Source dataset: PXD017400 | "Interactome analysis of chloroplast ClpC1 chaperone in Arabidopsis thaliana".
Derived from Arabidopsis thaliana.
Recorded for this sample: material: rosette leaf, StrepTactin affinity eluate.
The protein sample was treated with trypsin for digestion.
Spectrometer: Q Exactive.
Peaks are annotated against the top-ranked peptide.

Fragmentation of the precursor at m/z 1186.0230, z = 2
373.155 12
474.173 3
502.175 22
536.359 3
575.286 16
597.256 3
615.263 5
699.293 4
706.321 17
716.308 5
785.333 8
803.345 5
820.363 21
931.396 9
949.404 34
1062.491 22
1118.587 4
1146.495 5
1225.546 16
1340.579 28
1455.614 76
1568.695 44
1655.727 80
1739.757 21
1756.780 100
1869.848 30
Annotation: [(575.286, "y5"), (706.321, "y6 +M"), (820.363, "y7 +N"), (949.404, "y8 +E"), (1062.491, "y9 +I"), (1225.546, "y10 +Y"), (1340.579, "y11 +D"), (1455.614, "y12 +D"), (1568.695, "y13 +L"), (1655.727, "y14 +S"), (1756.780, "y15 +T"), (1869.848, "y16 +L"), (502.175, "b4"), (615.263, "b5 +L"), (716.308, "b6 +T"), (803.345, "b7 +S"), (1146.495, "b10 +LDD"), (931.396, "y8-H2O"), (1739.757, "y15-NH3"), (597.256, "b5-H2O"), (699.293, "b6-NH3"), (785.333, "b7-H2O")]
Leading candidate: NEEELTSLDDYIENMGENQK, very strong
Modifications: none | Formula: C97H151N25O42S | Backbone bonds with an ion: 12 of 19 | Residues whose order the peaks leave open: N1-E4, G16-K20